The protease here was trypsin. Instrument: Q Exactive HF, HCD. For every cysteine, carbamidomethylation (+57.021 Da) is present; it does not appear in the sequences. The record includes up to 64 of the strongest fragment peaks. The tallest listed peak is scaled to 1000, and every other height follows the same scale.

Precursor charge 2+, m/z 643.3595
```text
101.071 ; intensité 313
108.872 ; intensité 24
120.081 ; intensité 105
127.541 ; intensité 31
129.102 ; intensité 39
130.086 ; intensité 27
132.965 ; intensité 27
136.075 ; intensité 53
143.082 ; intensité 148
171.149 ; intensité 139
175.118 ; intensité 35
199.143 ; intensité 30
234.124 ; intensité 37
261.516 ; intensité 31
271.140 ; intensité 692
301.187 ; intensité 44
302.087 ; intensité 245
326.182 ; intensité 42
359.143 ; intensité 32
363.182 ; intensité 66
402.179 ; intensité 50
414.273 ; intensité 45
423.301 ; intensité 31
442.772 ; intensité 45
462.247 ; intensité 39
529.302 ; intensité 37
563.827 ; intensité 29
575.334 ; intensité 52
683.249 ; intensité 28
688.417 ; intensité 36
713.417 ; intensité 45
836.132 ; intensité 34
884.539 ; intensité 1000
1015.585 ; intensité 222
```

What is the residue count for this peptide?
It contains 12 residues.

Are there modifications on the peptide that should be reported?
Negative.

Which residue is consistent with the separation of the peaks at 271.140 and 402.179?
They sit 131.039 apart, and that matches methionine (M) (residue mass 131.040).

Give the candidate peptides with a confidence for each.
AAQMPVLLVGMR (secure, 99%)

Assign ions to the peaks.
101.071: immonium Q | 143.082: b2 | 175.118: y1 | 271.140: b3 | 363.182: y3 | 402.179: b4 | 442.772: y8 2+ | 462.247: y4 | 575.334: y5 | 688.417: y6 | 884.539: y8 | 1015.585: y9

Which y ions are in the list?
y1, y3, y4, y5, y6, y8 and y9.

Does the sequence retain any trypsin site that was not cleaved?
Count: 0.